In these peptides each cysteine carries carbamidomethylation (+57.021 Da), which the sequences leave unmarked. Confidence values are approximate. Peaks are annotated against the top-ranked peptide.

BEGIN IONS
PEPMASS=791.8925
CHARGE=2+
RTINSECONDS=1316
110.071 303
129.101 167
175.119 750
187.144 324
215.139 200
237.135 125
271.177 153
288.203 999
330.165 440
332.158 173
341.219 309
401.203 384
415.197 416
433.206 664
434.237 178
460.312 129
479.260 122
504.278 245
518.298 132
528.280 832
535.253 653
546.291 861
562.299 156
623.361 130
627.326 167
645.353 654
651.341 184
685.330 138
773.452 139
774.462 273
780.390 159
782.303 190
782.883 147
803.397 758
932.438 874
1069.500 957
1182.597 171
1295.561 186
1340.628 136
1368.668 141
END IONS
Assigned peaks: y1 +R at 175.12, y2 +L at 288.20, y8 at 803.40, y9 +E at 932.44, y10 +H at 1069.50, y10++ at 535.25, y11 +L at 1182.60, y12++ +A at 627.33, y13 +D at 1368.67, b2 +TL at 215.14, b3 +D at 330.17, b4 +A at 401.20, b6 +LH at 651.34, b7 +E at 780.39, b13 at 1295.56, y2-NH3 at 271.18, a2 at 187.14, precursor-H2O++ at 782.88, imm(H) at 110.07
Candidate: TLDALHEGTGGQDLR
Confidence in the match: 99%
Competing matches: -
PTMs: none; Molecular formula: C65H107N21O25; Calculated monoisotopic mass: 1581.7747 Da; Mass error: -2.7 ppm; Intensity explained: 56%; Observed mass: 1581.770 Da

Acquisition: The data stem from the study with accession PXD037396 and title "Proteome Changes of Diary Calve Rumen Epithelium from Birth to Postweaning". In terms of species, the sample is from Bos taurus. The sample: strain: Holstein; material: rumen epithelium. The digestion used trypsin. For these measurements the instrument was Q Exactive HF and fragmentation was done by HCD.